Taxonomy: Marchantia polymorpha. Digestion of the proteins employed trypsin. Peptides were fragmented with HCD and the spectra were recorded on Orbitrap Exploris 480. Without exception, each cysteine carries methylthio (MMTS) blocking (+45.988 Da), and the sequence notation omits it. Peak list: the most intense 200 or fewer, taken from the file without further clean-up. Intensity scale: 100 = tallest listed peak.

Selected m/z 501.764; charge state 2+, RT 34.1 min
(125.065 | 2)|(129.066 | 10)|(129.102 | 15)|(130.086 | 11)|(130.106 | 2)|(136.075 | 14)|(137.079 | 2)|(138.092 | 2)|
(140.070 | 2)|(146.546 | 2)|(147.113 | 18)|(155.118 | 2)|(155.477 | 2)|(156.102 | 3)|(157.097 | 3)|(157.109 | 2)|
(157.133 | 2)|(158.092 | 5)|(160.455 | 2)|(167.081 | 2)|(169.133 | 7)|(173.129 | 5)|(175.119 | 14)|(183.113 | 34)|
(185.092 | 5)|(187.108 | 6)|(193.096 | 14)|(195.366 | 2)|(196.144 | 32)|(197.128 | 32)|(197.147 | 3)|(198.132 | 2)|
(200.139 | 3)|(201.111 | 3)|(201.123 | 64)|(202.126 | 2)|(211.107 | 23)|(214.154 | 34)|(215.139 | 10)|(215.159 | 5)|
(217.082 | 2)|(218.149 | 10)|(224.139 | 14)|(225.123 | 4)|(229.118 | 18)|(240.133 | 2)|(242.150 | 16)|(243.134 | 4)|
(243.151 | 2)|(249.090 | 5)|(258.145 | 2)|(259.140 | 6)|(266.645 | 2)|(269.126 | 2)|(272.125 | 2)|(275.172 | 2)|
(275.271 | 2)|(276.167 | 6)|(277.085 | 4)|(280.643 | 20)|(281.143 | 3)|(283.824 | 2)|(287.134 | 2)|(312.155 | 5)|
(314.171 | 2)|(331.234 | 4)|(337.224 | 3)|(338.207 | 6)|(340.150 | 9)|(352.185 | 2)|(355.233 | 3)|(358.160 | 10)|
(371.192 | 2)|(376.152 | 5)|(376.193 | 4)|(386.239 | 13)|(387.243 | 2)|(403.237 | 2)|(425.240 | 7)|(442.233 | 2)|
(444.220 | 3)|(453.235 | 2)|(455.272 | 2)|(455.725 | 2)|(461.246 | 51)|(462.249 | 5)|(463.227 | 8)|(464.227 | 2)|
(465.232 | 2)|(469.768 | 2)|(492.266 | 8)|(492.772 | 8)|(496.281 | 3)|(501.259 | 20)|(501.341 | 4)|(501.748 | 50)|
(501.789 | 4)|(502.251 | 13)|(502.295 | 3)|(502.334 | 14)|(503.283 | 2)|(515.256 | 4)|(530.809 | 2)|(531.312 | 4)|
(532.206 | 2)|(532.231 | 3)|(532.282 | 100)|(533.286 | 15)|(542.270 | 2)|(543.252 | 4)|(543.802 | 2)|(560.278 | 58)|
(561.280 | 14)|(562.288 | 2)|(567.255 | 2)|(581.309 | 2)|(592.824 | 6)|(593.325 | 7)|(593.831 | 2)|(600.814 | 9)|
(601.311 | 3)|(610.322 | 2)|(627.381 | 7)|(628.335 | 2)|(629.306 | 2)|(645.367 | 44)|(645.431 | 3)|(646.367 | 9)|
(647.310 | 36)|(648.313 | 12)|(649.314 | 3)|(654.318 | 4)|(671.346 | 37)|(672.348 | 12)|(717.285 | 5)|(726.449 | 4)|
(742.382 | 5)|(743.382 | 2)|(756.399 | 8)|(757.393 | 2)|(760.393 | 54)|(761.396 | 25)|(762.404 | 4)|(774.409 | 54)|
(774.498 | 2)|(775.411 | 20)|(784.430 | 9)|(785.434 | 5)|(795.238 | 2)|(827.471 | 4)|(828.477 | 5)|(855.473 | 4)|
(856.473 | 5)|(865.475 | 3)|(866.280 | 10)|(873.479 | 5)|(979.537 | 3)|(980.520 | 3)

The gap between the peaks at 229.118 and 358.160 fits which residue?
Gap: 129.042 | Match: glutamate (E) | Residue mass: 129.043

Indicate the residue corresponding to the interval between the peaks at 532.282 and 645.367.
The gap comes to 113.085. The residue that fits is leucine or isoleucine (L/I), residue mass 113.084.

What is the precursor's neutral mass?
Subtract 1.00728 from the m/z and multiply the result by 2: 1001.513 Da.

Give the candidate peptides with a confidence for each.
{"EVEIAGQTR": "99%"}

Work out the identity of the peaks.
y(5) 532.282
a(2) 201.123
y(7) 774.409
y(4) 461.246
y(6) 645.367
b(2)-H2O 211.107
y(7) iso1 775.411
b(2) 229.118
int. IAG 242.150
y(5) iso1 533.286
y(1) 175.119
b(3) 358.160
y(6) iso1 646.367
b(3)-H2O 340.150
y(7)-H2O 756.399
y(2) 276.167
y(2)-NH3 259.140
y(4) iso1 462.249
y(8) 873.479
y(1)-NH3 158.092
y(5)-NH3 515.256
y(8)-H2O 855.473
y(4)-NH3 444.220
y(1)-H2O 157.109
b(4)-H2O 453.235
a(2) iso1 202.126
y(5)++ 266.645
y(6)-NH3 628.335
int. GQT-H2O 269.126
int. EIA 314.171
int. GQT 287.134
int. IAG iso1 243.151
int. EIAG 371.192

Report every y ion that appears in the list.
y1, y2, y4, y5, y6, y7 and y8.